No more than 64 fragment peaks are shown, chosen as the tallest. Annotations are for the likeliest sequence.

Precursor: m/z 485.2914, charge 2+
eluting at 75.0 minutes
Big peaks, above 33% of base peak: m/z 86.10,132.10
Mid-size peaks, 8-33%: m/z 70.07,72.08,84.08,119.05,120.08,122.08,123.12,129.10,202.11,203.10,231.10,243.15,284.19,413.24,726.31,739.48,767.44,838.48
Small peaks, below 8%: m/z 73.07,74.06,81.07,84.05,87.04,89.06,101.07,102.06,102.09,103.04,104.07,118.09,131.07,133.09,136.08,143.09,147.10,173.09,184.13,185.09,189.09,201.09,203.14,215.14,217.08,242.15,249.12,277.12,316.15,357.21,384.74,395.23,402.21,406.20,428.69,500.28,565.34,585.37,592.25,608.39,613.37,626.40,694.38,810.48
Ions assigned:
  132.10 y1
  203.14 y2
  357.21 y4
  626.40 y6
  739.48 y7
  231.10 b2
  500.28 b4
  613.37 b5
  767.44 b7
  838.48 b8
  242.15 y3-H2O
  74.06 a1
  203.10 a2
  585.37 a5
  810.48 a8
  70.07 imm(P)
  84.05 imm(E-H2O)
  86.10 imm(L/I)
  102.06 imm(E)
Proposed sequence: TEIRLPGAL
Reliability: 0.99
Modifications: none | Theoretical neutral mass: 968.5655 Da | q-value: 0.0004 | From protein: Proline-rich basic protein 1 (PROB1, E7EW31) | Protein positions: 731-739 | Protein's organism: Homo sapiens

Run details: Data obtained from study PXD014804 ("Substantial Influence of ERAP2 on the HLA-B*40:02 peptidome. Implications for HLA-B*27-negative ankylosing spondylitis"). The material is from Homo sapiens. Experimental condition: strain: HMy2.C1R transfected with HLA-B*40:02; material: B lymphoblastoid cells; extract: HLA class I-bound peptides (W6/32 immunoaffinity, acid elution). No protease digestion was performed before the peptides were measured. Acquisition: HCD on Q Exactive.